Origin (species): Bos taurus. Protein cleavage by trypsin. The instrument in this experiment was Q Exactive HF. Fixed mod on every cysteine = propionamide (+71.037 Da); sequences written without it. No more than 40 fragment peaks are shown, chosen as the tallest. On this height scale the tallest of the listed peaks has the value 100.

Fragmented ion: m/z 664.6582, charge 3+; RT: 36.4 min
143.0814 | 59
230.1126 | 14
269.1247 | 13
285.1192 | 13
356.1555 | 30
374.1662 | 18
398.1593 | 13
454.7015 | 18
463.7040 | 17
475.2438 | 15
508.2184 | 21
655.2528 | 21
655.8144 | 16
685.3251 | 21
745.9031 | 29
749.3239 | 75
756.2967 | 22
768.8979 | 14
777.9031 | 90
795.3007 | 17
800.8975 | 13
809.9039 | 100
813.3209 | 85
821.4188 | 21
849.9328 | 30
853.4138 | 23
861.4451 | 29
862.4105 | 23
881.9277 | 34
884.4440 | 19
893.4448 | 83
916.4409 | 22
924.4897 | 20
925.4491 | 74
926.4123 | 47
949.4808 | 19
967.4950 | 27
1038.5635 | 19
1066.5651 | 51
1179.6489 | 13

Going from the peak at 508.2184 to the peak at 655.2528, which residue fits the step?
The match is methionine (M) with oxidation: gap 147.0344, residue mass 147.0354.

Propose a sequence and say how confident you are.
AASGSPARPATVLGTM[+15.9949]EM[+15.9949]GR [99%]

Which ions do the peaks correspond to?
- 508.2184: y4
- 655.2528: y5
- 756.2967: y6
- 813.3209: y7
- 926.4123: y8
- 463.7040: y8(2+)
- 809.9039: y15(2+)
- 853.4138: y16(2+)
- 881.9277: y17(2+)
- 925.4491: y18(2+)
- 143.0814: b2
- 230.1126: b3
- 374.1662: b5
- 967.4950: b11
- 1066.5651: b12
- 1179.6489: b13
- 749.3239: y7-64
- 795.3007: y7-18
- 398.1593: y7-18(2+)
- 862.4105: y8-64
- 454.7015: y8-18(2+)
- 777.9031: y15-64(2+)
- 800.8975: y15-18(2+)
- 821.4188: y16-64(2+)
- 849.9328: y17-64(2+)
- 893.4448: y18-64(2+)
- 916.4409: y18-18(2+)
- 269.1247: b4-18
- 356.1555: b5-18
- 949.4808: b11-18
- 475.2438: b11-18(2+)
- 1038.5635: a12

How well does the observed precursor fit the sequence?
Taking 664.6594 as the calculated m/z, the error equals -1.8 ppm.

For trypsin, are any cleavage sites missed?
Missed cleavages: none.

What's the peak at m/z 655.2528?
Ion y5 is the peak at m/z 655.2528: the last 5 residues (MEMGR), charge 1+.

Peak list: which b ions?
b2, b3, b5, b11, b12 and b13.